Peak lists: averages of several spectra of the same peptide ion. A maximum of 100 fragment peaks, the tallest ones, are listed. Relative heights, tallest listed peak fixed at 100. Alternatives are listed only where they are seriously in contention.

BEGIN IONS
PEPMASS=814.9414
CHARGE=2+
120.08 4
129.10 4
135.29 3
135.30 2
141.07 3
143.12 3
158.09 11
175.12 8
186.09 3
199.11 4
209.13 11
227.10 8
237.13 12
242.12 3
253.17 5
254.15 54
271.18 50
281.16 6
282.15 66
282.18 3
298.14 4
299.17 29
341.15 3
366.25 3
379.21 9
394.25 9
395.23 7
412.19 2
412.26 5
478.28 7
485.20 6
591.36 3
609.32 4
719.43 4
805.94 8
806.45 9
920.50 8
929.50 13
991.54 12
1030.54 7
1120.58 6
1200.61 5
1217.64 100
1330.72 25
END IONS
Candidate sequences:
* [+57.0215]-QILPEANSQIVGFR	high
Modifications: carbamidomethylation on the N-terminus; Chemical formula: C72H117N21O22; Theoretical neutral mass: 1627.8682 Da; Cleavages seen: 12 of 13
Ion assignments:
mz,ion
120.08,imm(F)
158.09,a1
175.12,y1
186.09,b1
199.11,int(PE-CO)
227.10,int(PE)
271.18,a2
281.16,b2-H2O
282.15,b2-NH3
298.14,int(PEA)
299.17,b2
379.21,y3
394.25,b3-H2O
395.23,b3-NH3
412.19,int(PEAN)
412.26,b3
478.28,y4
591.36,y5
609.32,y11++
719.43,y6
805.94,precursor-H2O++
806.45,y7
920.50,y8
991.54,y9
1120.58,y10
1200.61,y11-NH3
1217.64,y11
1330.72,y12

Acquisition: Sample from Escherichia coli. Ion dissociation was performed by HCD.